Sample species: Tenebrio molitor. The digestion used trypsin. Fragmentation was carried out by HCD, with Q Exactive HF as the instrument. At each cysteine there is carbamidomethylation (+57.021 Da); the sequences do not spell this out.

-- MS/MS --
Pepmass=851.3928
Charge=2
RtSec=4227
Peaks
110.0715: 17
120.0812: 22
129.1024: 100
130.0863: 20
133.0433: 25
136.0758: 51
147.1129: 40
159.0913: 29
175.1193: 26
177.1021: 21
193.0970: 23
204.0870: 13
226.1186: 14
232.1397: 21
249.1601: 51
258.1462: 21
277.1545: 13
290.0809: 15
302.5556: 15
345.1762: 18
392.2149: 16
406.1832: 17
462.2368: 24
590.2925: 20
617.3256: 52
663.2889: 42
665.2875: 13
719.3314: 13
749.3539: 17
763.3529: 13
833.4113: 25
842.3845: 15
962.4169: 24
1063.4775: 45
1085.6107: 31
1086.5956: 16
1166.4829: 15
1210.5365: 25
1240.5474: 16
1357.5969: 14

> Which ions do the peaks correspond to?
| m/z | ion |
|---|---|
| 147.11 | y1 |
| 462.24 | y3 |
| 590.29 | y5 |
| 719.33 | y6 |
| 962.42 | y9 |
| 1063.48 | y10 |
| 1210.54 | y11 |
| 1357.60 | y12 |
| 345.18 | b3 |
| 1240.55 | b12 |
| 129.10 | y1-H2O |
| 130.09 | y1-NH3 |
| 258.15 | y2-H2O |
| 842.38 | precursor-H2O^2+ |
| 120.08 | immonium F |
| 159.09 | immonium W |

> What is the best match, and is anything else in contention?
KTDFFTGGEEGAWEK (0.99)

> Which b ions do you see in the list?
b3 and b12.

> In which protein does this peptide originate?
Nuclear migration protein nudC (GEV33_010915, A0A8J6HCH7), residues 40 to 54.

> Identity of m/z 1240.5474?
You are looking at b12 at m/z 1240.5474, which corresponds to the first 12 residues (KTDFFTGGEEGA), charge 1+.